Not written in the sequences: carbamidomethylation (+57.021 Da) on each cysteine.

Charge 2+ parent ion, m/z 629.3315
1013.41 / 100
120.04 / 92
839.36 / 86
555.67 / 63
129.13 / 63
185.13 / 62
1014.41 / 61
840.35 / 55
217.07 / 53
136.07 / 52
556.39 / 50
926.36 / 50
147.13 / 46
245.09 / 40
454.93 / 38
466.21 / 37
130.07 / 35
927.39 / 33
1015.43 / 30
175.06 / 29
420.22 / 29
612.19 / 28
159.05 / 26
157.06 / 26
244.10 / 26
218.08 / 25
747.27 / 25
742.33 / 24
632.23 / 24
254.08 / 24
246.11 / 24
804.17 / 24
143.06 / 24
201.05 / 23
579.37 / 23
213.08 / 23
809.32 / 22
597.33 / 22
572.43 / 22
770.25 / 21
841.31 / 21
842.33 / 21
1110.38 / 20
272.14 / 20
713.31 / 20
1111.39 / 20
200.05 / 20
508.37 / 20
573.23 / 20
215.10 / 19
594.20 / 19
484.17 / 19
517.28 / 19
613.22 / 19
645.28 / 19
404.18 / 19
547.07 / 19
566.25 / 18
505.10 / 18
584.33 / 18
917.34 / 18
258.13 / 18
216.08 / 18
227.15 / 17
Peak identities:
147.13 → y1
246.11 → y2
466.21 → y4
579.37 → y5
742.33 → y6
839.36 → y7
420.22 → y7++
926.36 → y8
1013.41 → y9
1110.38 → y10
555.67 → y10++
245.09 → b2
129.13 → y1-H2O
227.15 → b2-H2O
217.07 → a2
136.07 → imm. Y
840.35 → y7 M+1
927.39 → y8 M+1
1014.41 → y9 M+1
Likeliest peptide: FPSSPYIGYVK (99%)
Mods: none
Molecular formula: C62H88N12O16
Monoisotopic mass: 1256.6441 Da
Precursor error: +3.4 ppm
Matched intensity: 43%
Protein match: Uncharacterized protein (A0A913X7I8)
Order taken from the database: G8-Y9

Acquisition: The origin of the sample is Exaiptasia diaphana. Sample conditions: material: host tissue fraction (symbionts removed). The digesting enzyme was trypsin. How were the spectra acquired? On Orbitrap Fusion Lumos, using HCD. Expect fragment mass errors of up to 0.5 m/z.